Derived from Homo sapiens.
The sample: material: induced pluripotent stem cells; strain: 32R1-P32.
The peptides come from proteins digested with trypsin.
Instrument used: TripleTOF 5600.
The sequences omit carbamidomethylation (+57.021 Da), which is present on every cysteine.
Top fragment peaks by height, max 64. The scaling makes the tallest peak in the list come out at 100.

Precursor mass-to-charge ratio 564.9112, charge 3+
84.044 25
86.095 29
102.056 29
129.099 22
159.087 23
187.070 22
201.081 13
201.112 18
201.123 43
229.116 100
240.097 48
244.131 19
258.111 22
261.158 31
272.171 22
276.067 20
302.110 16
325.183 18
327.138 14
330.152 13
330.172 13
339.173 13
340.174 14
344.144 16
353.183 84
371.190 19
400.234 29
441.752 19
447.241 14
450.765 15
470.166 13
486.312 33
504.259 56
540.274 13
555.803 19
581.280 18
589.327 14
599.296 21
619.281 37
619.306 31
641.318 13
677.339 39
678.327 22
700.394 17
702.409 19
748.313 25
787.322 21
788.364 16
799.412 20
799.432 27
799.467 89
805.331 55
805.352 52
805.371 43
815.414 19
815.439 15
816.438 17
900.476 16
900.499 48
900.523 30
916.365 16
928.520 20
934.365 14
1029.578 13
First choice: EQLLDCEGEDGWNK (high, 99%)
Modified residues: only the fixed ones | Elemental formula: C70H105N19O28S | Monoisotopic mass: 1691.7097 Da | Share of listed intensity explained: 32% | Bonds covered: 9 of 13 | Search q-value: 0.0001 | Precursor neutral mass: 1691.712 Da
Matched peaks:
353.183,b3-H2O
504.259,y4
805.352,y7
240.097,b2-H2O
619.281,y5
261.158,y2
102.056,a1
86.095,immonium L/I
748.313,y6
84.044,immonium E-H2O
258.111,b2
787.322,y7-H2O
599.296,b5
244.131,y2-NH3
371.190,b3
916.365,y8-H2O
447.241,y3